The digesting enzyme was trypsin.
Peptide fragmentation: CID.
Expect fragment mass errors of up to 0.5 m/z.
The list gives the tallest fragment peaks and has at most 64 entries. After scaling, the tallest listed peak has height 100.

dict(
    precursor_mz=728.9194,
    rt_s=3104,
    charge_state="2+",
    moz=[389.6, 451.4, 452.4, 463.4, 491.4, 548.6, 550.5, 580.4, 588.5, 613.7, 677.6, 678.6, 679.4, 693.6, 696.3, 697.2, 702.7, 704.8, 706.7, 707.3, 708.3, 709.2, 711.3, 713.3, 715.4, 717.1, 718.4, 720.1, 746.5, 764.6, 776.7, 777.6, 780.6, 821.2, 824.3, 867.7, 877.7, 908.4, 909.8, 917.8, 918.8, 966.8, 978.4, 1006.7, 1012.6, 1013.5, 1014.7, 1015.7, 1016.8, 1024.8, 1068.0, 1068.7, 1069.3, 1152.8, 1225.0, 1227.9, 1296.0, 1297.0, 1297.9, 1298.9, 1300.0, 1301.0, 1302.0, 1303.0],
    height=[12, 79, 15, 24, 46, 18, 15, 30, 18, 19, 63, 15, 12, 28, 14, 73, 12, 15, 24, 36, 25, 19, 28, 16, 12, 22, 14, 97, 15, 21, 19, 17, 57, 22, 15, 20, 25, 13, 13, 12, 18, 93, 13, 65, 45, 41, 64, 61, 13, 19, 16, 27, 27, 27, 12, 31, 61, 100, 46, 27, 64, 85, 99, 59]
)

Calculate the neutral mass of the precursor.
M = (m/z − 1.00728) × 2 = 1455.824 Da.

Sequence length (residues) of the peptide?
The peptide has 7 residues.

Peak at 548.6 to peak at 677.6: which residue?
The step is 129.0; glutamate (E) has residue mass 129.0 and matches it.

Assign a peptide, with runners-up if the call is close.
(tmtpro)-WGESLEK(tmtpro)
Probability correct: 99%

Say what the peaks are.
ion	m/z
precursor-H2O²⁺	720.1
y6	966.8
y1	451.4
b6	1006.7
b3	677.6
y4	780.6
b1	491.4
y2	580.4
y3	693.6
b5	877.7
a1	463.4
b4	764.6
b2	548.6
b3 iso1	678.6
b4-H2O	746.5
y1 iso1	452.4
y5	909.8

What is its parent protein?
Regulator of G-protein signaling 3 (RGS3, P49796), residues 1070 to 1076.

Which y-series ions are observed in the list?
y1, y2, y3, y4, y5 and y6.

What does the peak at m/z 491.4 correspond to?
mz=491.4; ion=b1; description=the first residue (W), charge 1+